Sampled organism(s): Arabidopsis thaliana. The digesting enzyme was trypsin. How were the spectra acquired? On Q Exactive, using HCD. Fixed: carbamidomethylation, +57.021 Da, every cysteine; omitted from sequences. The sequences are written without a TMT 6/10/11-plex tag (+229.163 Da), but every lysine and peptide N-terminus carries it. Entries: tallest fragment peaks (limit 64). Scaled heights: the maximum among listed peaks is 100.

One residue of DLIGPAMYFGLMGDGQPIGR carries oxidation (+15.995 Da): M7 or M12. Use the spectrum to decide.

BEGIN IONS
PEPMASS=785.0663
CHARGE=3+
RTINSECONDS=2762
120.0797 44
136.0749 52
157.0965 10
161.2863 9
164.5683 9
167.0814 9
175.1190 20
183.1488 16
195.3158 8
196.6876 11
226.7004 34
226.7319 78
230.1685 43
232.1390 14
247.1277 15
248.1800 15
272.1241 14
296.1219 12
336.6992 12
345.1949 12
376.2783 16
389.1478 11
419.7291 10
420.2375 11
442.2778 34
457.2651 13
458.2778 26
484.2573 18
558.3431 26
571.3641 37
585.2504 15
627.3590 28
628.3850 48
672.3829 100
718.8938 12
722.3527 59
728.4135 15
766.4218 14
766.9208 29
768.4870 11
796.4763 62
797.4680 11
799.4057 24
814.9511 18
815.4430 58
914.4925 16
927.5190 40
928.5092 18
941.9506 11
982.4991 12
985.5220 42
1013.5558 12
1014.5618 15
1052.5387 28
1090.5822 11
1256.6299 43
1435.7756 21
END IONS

M12 carries the modification: DLIGPAMYFGLM[+15.9949]GDGQPIGR. A fit to b(7) at 927.5190 and b(8) at 1090.5822 is obtained with M12 and not with M7.

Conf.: 99%
Peak identities: {"175.1190": "y(1) +R", "232.1390": "y(2) +G", "442.2778": "y(4) +PI", "627.3590": "y(6) +GQ", "799.4057": "y(8) +GD", "345.1949": "b(1) +D", "458.2778": "b(2) +L", "571.3641": "b(3) +I", "628.3850": "b(4) +G", "796.4763": "b(6) +PA", "927.5190": "b(7) +M", "1090.5822": "b(8) +Y", "1052.5387": "y(11)-CH4SO", "768.4870": "a(6)", "120.0797": "imm F", "136.0749": "imm Y", "230.1685": "intact tag", "797.4680": "b(6) iso1", "928.5092": "b(7) iso1"}